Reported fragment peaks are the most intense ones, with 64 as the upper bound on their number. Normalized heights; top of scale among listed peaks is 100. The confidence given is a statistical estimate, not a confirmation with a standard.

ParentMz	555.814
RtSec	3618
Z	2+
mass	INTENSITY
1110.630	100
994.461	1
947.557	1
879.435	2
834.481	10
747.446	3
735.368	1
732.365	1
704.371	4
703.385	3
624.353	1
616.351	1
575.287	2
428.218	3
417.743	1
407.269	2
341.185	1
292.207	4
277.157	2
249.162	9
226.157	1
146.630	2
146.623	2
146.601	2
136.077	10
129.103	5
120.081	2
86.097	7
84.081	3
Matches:
  YISPKDFKI (0.99)
Mods: none
Explained intensity: 85%
Cleavages seen: 4 of 8
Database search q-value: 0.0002
Order not shown by the fragments: P4-D6, F7-I9
Ion assignments: y3 at 407.269, y6 at 747.446, y7 at 834.481, y7++ at 417.743, y8 at 947.557, b2 at 277.157, b6 at 704.371, a2 at 249.162, prec at 1110.630, PKD internal at 341.185, SPKD internal at 428.218, PKDFK internal at 616.351, K-NH3 immonium at 84.081, L/I immonium at 86.097, F immonium at 120.081, Y immonium at 136.077

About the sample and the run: Organism: Homo sapiens. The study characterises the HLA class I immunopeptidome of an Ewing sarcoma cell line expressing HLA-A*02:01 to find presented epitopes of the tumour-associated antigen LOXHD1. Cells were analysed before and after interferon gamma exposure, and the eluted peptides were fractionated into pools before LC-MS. The sample: run type: fraction series; strain: SK-N-MC expressing HLA-A*02:01; material: cells; health: Ewing sarcoma; treatment: untreated; extract: HLA class I peptides (bb7.2 immunoprecipitation); fraction: 4. The peptides under study were measured in the absence of a protease digestion step. Instrument = Orbitrap Fusion.